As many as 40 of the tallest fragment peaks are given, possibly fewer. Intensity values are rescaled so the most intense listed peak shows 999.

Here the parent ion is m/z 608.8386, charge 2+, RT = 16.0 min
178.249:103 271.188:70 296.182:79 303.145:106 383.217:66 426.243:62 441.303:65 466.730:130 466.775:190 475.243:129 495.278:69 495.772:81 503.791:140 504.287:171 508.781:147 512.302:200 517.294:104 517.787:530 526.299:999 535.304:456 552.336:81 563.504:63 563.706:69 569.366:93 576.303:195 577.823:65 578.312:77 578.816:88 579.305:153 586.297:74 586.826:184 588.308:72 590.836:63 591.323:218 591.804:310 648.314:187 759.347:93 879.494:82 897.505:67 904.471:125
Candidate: RRKQPFTHF
Chance of being right: 99%
PTMs: none
Formula: C56H85N19O12
Mass error: +0.1 ppm
Bond coverage: 5 of 8
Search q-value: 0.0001
Taxon: Homo sapiens
Stretches of unproven order: P5-T7
Peak identities: b8 2+ (526.30), b8-NH3 2+ (517.79), y5 (648.31), y7 (904.47), y2 (303.15), b8-H2O 2+ (517.29), b4 (569.37), y6-NH3 (759.35), b4-NH3 (552.34), b2-NH3 (296.18), b7-NH3 (897.51), b3 (441.30)

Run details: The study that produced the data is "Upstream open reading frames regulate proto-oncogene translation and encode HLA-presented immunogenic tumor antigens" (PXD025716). This one is from Homo sapiens. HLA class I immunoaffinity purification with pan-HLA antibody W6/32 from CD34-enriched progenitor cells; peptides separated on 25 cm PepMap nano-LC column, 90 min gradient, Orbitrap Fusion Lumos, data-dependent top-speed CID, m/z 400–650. Sample conditions: material: CD34-enriched hematopoietic progenitor cells from mobilized blood; clinical group: benign (no hematological malignancy); extract: HLA class I peptides (W6/32 immunoaffinity); method: nano-LC-MS/MS, Orbitrap Fusion Lumos, CID, positive. No enzymatic digestion preceded the measurement of these peptides. The fragments were produced by CID.